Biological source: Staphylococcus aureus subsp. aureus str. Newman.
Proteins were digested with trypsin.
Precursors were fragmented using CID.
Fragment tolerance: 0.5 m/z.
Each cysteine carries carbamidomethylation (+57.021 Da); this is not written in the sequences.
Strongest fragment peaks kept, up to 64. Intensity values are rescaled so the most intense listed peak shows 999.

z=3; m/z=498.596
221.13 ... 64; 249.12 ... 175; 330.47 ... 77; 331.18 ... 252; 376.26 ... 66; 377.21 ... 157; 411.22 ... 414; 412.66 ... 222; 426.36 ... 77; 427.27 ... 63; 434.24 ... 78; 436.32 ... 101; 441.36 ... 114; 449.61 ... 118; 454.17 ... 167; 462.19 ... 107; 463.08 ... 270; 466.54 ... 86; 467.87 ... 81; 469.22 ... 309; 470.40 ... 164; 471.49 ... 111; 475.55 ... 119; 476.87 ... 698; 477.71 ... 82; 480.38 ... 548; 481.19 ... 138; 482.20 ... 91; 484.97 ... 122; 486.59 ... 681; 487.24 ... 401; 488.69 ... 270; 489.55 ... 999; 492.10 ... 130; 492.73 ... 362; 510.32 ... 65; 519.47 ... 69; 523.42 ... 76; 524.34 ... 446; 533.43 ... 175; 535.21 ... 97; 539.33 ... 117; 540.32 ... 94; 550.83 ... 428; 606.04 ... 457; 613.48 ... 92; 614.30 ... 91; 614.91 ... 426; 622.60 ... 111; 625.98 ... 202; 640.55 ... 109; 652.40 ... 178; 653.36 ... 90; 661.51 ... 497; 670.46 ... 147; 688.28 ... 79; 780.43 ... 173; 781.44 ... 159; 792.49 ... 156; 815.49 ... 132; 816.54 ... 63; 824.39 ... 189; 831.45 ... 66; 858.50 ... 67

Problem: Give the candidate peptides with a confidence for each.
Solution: QHQYIYHIGQAK(+8) - 0.99

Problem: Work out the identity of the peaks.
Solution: 221.13 y6 3+; 249.12 b2-NH3; 331.18 y6 2+; 376.26 b3-H2O; 377.21 b3-NH3; 411.22 y4; 412.66 y7 2+; 469.22 y8 2+; 476.87 b7-H2O 2+; 492.73 precursor-H2O 3+; 524.34 y5; 533.43 b8-H2O 2+; 539.33 b4-H2O; 550.83 y9 2+; 614.91 y10 2+; 625.98 b10-H2O 2+; 652.40 b5-H2O; 653.36 b5-H2O isotope; 661.51 y6; 670.46 b11 2+ or b5; 824.39 y7

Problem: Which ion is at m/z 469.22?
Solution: m/z 469.22 is labelled y8 2+, which refers to the last 8 residues (IYHIGQAK), charge 2+.

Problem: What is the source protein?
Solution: Uncharacterized protein (NWMN_2348, A0A0H3KAA6), residues 163 to 174.